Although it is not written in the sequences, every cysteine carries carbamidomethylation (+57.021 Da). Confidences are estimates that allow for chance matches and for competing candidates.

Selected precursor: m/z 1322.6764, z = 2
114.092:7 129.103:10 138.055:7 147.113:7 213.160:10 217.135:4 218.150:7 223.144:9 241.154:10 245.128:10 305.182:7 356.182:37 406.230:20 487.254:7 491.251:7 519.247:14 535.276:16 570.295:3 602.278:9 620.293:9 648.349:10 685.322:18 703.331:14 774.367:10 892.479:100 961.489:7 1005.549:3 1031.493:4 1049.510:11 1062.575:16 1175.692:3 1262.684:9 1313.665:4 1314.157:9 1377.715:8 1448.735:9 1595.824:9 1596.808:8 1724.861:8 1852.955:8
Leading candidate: [+42.0106]-VVDYTTAKEFADSLGIPFLETSAK (probable)
Modifications: acetylation on the N-terminus
Elemental formula: C121H186N26O40
Theoretical neutral mass: 2643.3320 Da
Intensity explained: 90%
Taxon: Homo sapiens
Neutral mass: 2643.338 Da
Ion assignments: 892.48 = y8; 356.18 = b3; 406.23 = y4; 1062.58 = y10; 535.28 = y5; 519.25 = b4; 703.33 = b6-H2O; 1049.51 = b9; 213.16 = a2; 245.13 = int(PF); 129.10 = y1-H2O; 241.15 = b2; 774.37 = b7-H2O; 648.35 = y6; 223.14 = b2-H2O; 1595.82 = y15; 1314.16 = parent-NH3 2+; 620.29 = b5; 602.28 = b5-H2O; 1448.74 = y14; 1262.68 = y12; 1377.72 = y13; 1724.86 = y16; 1852.96 = y17; 147.11 = y1; 305.18 = y3; 491.25 = a4; 487.25 = int(PFLE); 218.15 = y2; 114.09 = a1; 1031.49 = b9-H2O; 217.14 = int(PF-CO); 1313.67 = parent-H2O 2+; 1005.55 = y9

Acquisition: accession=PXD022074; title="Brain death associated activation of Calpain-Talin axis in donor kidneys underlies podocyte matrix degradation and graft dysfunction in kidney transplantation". Species: Homo sapiens. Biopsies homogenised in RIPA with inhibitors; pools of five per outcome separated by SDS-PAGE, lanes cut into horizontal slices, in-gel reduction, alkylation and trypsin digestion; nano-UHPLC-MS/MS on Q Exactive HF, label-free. Digestion of the proteins employed trypsin. Measurements were performed with Q Exactive HF as the instrument.